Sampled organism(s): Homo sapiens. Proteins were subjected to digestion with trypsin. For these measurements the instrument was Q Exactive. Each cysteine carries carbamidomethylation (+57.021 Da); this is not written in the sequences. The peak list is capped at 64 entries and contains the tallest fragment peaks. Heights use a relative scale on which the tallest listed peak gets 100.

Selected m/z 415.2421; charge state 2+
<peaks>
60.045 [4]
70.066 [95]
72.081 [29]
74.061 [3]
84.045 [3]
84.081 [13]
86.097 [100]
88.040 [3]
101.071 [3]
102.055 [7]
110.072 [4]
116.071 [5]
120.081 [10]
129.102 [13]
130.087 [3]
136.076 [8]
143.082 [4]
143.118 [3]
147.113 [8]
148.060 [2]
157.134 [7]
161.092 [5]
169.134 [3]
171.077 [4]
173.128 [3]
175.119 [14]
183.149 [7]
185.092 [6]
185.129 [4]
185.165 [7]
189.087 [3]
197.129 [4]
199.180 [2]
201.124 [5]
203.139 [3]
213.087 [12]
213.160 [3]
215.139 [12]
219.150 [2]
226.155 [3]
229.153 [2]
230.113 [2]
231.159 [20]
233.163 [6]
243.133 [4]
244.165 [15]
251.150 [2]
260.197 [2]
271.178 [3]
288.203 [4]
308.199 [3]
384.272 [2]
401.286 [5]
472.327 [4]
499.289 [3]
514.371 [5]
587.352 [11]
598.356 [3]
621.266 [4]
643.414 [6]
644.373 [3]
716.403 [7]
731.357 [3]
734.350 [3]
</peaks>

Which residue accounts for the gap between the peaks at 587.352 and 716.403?
The interval measures 129.051 and matches glutamate (E), residue mass 129.043.

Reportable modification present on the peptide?
No.

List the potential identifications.
#1 LEDALLR (99%)

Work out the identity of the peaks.
175.12 y1 +R, 288.20 y2 +L, 401.29 y3 +L, 472.33 y4 +A, 587.35 y5 +D, 716.40 y6 +E, 243.13 b2 +LE, 271.18 y2-NH3, 215.14 a2, 84.05 imm(E-H2O), 86.10 imm(L/I), 88.04 imm(D), 102.06 imm(E)